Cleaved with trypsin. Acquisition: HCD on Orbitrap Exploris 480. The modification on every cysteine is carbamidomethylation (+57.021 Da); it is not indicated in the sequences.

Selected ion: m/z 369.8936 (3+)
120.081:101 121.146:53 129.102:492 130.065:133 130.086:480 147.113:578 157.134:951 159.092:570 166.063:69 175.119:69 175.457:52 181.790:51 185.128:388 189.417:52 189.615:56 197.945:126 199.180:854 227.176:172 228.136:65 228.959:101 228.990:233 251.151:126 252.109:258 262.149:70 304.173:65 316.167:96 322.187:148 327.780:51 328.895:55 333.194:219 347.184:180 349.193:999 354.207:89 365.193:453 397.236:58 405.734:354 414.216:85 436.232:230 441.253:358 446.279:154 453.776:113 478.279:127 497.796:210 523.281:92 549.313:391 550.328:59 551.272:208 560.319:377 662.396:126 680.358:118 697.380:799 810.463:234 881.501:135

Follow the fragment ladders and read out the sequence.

Precursor record: m/z 369.8936 | charge 3+ | neutral mass 1106.659 Da.

For the y series, read from the C-terminus and start from water plus a proton (19.018):
y1 147.113: +128.095 = K
y2 333.194: +186.081 = W
y3 446.279: +113.085 = L/I
y4 560.319: +114.040 = N
y5 697.380: +137.061 = H
y6 810.463: +113.083 = L/I
y7 881.501: +71.038 = A
What is left from the last y ion to MH+: 226.17 = tentatively L/I + L/I

The b ladder begins at 1.007 (a proton) and is read from the N-terminus:
b2 227.176: +226.169 = tentatively L/I + L/I
b? 662.396: +435.220 = unidentified residues
Subtracting water and the last b ion from MH+: 427.26 = unidentified residues

What the steps support is [226.169 Da]ALHNLWK; they leave the rest open. Any L could be I.

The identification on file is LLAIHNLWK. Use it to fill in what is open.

226.169 Da is LL, whose residues add up to 226.168.
The peptide's calculated mass is 1106.660 Da.

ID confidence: 99%
Peak annotations: 129.102 = y1-H2O; 130.086 = y1-NH3; 147.113 = y1; 157.134 = internal LA-CO; 159.092 = Imm-W; 185.128 = internal LA; 199.180 = a2; 227.176 = b2; 228.136 = internal NL; 251.151 = internal IH; 252.109 = internal HN; 316.167 = y2-NH3; 322.187 = internal AIH; 333.194 = y2; 349.193 = y5²⁺; 365.193 = internal IHN; 405.734 = y6²⁺; 414.216 = internal NLW; 436.232 = internal AIHN; 441.253 = y7²⁺; 446.279 = y3; 478.279 = internal IHNL; 497.796 = y8²⁺; 551.272 = internal HNLW; 560.319 = y4; 662.396 = b6; 680.358 = y5-NH3; 697.380 = y5; 810.463 = y6; 881.501 = y7